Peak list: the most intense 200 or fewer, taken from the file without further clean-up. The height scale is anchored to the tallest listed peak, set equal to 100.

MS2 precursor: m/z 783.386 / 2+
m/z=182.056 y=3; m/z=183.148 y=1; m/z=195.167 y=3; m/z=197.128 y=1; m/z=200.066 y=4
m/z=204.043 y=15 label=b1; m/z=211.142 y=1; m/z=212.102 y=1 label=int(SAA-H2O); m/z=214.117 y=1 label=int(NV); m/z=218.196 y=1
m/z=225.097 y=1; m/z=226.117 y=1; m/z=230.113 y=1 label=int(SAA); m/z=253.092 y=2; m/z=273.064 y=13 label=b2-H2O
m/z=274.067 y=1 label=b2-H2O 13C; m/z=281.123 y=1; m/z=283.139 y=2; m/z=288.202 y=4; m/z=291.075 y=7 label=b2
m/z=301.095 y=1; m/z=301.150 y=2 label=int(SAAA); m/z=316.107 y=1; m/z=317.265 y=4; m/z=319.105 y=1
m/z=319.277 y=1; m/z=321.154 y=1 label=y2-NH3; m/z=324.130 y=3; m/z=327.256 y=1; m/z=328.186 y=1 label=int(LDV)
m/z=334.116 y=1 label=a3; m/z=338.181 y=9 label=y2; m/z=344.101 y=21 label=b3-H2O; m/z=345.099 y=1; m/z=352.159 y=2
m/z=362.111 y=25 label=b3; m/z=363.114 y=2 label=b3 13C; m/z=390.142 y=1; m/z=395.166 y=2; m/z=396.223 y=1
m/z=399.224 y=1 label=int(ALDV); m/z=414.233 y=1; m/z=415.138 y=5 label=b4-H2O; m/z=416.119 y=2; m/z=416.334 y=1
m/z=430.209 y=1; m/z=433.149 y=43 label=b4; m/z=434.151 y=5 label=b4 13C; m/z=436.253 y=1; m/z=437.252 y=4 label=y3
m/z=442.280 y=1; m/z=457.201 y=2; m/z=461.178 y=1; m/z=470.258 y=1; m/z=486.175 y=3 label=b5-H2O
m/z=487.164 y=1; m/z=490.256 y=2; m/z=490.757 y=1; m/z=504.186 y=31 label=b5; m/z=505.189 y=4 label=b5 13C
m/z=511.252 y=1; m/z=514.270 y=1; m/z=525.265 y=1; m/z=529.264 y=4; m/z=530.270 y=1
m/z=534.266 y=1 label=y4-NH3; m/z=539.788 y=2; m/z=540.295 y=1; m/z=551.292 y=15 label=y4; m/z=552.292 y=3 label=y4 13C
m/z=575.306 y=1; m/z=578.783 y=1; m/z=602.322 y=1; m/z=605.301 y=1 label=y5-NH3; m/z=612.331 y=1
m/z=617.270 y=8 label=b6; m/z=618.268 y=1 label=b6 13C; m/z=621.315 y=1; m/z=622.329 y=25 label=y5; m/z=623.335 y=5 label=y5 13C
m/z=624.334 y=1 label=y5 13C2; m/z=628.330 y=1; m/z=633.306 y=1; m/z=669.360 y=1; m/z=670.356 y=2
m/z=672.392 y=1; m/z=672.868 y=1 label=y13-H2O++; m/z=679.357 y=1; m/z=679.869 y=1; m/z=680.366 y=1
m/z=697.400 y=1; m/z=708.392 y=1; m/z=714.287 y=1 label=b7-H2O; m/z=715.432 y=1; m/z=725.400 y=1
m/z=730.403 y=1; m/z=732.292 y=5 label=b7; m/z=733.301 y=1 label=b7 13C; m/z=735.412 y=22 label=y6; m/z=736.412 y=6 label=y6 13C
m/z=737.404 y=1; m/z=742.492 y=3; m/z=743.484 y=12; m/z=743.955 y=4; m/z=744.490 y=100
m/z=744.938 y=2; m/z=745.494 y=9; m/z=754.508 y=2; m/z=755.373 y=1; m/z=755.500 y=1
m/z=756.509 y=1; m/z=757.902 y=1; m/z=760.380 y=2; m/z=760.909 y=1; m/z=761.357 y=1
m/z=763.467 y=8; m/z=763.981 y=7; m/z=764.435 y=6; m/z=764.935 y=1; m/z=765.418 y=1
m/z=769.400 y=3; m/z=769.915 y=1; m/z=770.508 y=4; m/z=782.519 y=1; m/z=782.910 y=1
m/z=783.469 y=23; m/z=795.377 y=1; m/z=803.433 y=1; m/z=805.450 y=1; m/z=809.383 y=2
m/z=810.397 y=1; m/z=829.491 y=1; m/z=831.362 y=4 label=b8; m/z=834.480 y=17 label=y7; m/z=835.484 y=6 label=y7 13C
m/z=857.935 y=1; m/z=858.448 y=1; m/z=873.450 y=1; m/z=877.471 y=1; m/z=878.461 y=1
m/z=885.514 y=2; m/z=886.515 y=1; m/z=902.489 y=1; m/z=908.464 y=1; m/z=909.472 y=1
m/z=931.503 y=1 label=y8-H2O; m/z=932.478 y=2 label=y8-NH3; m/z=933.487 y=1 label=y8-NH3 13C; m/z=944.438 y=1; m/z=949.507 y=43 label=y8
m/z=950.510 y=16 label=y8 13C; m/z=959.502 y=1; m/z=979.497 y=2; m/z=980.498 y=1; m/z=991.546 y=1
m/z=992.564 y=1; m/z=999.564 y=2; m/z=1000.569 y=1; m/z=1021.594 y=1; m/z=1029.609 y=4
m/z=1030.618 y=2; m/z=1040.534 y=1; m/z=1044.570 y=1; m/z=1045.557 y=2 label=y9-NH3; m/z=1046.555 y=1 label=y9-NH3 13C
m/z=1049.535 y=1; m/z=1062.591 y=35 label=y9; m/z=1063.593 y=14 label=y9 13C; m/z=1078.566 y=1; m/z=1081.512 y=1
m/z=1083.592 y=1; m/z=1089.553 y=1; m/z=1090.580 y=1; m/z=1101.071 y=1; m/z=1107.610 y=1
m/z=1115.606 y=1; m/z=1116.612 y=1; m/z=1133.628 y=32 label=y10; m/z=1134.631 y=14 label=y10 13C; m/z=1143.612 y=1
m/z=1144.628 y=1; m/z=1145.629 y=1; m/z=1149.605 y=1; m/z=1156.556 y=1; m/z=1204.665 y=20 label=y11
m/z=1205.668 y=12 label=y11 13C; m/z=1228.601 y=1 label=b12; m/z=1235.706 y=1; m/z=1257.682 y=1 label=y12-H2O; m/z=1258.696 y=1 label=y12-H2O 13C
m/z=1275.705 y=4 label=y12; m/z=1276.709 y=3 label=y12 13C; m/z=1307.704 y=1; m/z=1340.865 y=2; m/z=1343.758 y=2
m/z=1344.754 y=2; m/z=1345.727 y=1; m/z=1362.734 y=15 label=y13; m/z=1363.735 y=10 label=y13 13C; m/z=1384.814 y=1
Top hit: [+43.0058]-C[+57.0215]SAAALDVLANVYR
Estimated confidence: 0.99
PTMs: carbamylation on the N-terminus and carbamidomethylation on C1; Theoretical neutral mass: 1564.7668 Da; Share of listed intensity explained: 61%; Cleavages seen: 12 of 13; From protein: Transportin-1 (TNPO1, Q92973); Residues: 386-399; Residues the ladder does not order: Y13-R14

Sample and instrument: This one is from Homo sapiens. Digest: trypsin. Spectra were acquired by HCD fragmentation.